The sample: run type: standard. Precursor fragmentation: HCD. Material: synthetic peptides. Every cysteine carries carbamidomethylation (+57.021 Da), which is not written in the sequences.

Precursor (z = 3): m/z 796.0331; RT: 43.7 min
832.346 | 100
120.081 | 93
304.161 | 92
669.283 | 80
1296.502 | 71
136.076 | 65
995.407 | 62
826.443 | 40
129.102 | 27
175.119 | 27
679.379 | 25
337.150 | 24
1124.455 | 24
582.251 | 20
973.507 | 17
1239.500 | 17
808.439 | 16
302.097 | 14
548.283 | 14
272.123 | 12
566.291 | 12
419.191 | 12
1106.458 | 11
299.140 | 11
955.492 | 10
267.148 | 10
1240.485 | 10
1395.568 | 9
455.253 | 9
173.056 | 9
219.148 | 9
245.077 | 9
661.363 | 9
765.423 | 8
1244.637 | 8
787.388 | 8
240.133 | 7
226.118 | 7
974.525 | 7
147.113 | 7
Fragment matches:
y1+: 175.12
y2+: 304.16
y3+: 419.19
y4+: 582.25
y5+: 669.28
y6+: 832.35
y7+: 995.41
y8+: 1124.46
y10+: 1296.50
y11+: 1395.57
b3-H2O+: 337.15
b5-H2O+: 566.29
b6-H2O+: 679.38
b7-H2O+: 826.44
b8-H2O+: 973.51
b11-H2O+: 1244.64
internal GD: 173.06
internal PQ: 226.12
internal DE: 245.08
internal VGD: 272.12
internal GDE: 302.10
imm. F: 120.08
imm. Y: 136.08
Ranking: {"EPQKTLFFVGDEYYSYDER": 0.99}
Molecular formula: C110H152N24O36 | Theoretical neutral mass: 2385.0801 Da | Precursor mass error: -1.1 ppm | Precursor neutral mass: 2385.077 Da